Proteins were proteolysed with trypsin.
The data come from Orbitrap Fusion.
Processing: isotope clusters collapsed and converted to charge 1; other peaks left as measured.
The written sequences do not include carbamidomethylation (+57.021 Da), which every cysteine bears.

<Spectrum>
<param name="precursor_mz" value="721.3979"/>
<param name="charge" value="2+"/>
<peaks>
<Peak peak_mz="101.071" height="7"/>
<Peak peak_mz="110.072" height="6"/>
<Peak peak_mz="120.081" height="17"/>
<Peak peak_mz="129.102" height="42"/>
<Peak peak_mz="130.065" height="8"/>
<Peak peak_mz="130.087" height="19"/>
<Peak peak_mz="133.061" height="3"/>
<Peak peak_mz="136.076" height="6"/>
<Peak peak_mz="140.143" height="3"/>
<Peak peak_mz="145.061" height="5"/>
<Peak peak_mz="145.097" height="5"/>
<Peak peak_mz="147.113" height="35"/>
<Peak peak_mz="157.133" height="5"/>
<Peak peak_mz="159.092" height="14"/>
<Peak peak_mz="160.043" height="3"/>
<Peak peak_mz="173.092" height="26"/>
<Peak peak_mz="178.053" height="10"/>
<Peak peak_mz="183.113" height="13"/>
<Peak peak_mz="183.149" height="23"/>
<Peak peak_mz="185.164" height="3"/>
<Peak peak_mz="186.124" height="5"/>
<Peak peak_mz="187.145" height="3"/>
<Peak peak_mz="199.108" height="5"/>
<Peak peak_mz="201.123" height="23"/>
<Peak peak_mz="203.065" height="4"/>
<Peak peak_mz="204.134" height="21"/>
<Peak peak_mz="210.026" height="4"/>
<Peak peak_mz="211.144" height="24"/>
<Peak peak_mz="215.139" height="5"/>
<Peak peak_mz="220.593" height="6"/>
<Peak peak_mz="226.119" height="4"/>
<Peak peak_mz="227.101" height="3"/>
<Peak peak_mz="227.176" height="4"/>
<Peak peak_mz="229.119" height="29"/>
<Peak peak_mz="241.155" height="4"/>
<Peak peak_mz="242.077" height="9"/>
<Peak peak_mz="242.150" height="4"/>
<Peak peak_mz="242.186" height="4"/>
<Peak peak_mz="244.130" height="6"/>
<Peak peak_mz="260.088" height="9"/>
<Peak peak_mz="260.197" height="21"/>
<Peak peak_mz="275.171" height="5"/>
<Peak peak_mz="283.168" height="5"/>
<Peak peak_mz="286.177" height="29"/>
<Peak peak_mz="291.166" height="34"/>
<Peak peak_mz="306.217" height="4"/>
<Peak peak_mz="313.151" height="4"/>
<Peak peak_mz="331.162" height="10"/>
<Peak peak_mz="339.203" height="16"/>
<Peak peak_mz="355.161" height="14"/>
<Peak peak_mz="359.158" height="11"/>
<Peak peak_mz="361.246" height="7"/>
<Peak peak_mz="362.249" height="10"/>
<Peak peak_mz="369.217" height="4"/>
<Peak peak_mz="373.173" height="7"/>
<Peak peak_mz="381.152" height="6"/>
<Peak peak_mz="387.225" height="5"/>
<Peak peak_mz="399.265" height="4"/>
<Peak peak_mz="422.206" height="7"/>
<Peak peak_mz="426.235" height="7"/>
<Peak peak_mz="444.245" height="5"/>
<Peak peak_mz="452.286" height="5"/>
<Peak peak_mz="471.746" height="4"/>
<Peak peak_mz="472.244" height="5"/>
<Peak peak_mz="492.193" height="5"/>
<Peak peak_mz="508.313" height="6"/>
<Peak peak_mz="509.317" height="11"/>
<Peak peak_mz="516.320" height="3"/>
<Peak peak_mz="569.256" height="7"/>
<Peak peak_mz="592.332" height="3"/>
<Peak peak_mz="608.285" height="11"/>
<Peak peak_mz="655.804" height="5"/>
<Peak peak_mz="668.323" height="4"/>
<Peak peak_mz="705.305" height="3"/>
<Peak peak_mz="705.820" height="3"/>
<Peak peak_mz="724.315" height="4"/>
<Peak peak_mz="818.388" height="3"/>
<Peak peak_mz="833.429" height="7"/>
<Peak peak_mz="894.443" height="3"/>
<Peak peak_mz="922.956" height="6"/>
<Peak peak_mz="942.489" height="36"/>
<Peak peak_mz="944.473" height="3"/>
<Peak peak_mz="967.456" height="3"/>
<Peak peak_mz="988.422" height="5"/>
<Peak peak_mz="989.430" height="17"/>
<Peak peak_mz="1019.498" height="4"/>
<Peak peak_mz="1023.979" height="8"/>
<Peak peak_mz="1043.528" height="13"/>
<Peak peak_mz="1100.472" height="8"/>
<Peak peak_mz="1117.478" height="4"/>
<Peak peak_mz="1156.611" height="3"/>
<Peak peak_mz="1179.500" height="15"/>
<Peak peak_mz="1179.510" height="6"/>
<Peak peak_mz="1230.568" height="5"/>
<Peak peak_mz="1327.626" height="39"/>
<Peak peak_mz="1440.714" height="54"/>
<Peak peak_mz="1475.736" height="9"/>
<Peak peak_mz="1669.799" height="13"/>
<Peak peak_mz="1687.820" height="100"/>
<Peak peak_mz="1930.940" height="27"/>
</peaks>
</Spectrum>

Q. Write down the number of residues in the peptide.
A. It has 15 residues.

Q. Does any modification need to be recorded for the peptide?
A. No reportable modification.

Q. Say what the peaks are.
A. 147.113 (y1 +K), 204.134 (y2 +G), 275.171 (y3 +A), 516.320 (y6 +AAV), 942.489 (y10), 471.746 (y10(2+)), 1043.528 (y11 +T), 1156.611 (y12 +L), 173.092 (b2 +TA), 286.177 (b3 +L), 399.265 (b4 +L), 129.102 (y1-H2O), 130.087 (y1-NH3), 186.124 (y2-H2O), 145.097 (a2), 472.244 (y10(2+) isotope)

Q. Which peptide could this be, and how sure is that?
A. TALLTPEEAAAVAGK
ID confidence: firm, 99%

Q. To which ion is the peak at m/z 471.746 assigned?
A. The identity of the m/z 471.746 peak is y10(2+): the last 10 residues (PEEAAAVAGK), charge 2+.

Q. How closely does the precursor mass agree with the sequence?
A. Error -0.8 ppm vs. calculated m/z 721.3985.